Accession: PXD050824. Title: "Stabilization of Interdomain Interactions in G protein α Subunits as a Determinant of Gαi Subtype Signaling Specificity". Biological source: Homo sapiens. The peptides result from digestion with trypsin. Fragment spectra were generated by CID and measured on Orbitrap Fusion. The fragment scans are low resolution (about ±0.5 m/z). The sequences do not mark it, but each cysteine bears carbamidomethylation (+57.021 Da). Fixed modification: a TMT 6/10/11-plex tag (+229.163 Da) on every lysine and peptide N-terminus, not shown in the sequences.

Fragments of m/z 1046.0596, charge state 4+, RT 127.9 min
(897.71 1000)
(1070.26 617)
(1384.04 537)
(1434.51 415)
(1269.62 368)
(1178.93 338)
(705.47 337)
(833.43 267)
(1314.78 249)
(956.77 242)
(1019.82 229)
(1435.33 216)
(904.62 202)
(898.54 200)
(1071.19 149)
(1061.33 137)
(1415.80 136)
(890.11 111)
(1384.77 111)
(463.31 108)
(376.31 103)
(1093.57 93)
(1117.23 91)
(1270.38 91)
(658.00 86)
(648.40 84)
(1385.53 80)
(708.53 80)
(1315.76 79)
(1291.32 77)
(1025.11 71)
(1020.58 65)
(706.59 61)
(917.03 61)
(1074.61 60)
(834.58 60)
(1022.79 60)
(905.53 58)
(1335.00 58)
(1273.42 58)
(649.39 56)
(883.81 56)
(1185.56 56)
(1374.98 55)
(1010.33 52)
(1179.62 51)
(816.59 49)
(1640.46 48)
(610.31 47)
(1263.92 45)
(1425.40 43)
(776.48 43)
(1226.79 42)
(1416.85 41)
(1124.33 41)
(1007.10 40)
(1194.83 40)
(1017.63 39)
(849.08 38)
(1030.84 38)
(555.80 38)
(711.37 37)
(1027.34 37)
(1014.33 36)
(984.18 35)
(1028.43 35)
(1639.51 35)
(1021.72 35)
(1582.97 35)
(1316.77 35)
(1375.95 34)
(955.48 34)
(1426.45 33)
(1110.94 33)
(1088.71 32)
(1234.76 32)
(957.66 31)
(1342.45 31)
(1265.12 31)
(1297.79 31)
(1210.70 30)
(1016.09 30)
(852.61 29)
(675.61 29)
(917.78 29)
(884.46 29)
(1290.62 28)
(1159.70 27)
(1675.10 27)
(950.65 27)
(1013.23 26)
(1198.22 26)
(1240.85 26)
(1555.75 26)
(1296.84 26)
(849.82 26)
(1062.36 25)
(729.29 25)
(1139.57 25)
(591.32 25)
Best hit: TPKPVEPAASDLEPFTPTDQSVTPEAIAQGGQSK
How sure: secure
Calculated monoisotopic mass: 4180.2148 Da; Mass error: -1.3 ppm; Share of listed intensity explained: 52%; Cleavages seen: 16 of 33; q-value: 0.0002; Protein: Mediator of DNA damage checkpoint protein 1 (MDC1, Q14676); Protein positions: 1649-1682
Ion assignments: 376.31 -> y1, 463.31 -> y2, 591.32 -> y3, 648.40 -> y4, 658.00 -> y11++, 705.47 -> y5, 706.59 -> y5 isotope, 776.48 -> b11++, 833.43 -> y6, 834.58 -> y6 isotope, 897.71 -> b13++, 904.62 -> y7, 905.53 -> y7 isotope, 1017.63 -> y8, 1019.82 -> b15++, 1061.33 -> b16-H2O++, 1070.26 -> b16++, 1088.71 -> y9, 1194.83 -> y21++, 1226.79 -> b19++, 1296.84 -> y11-H2O, 1314.78 -> y11, 1384.04 -> b22++, 1415.80 -> y12, 1434.51 -> b23++, 1582.97 -> b26++, 1639.51 -> b27++, 1675.10 -> b28++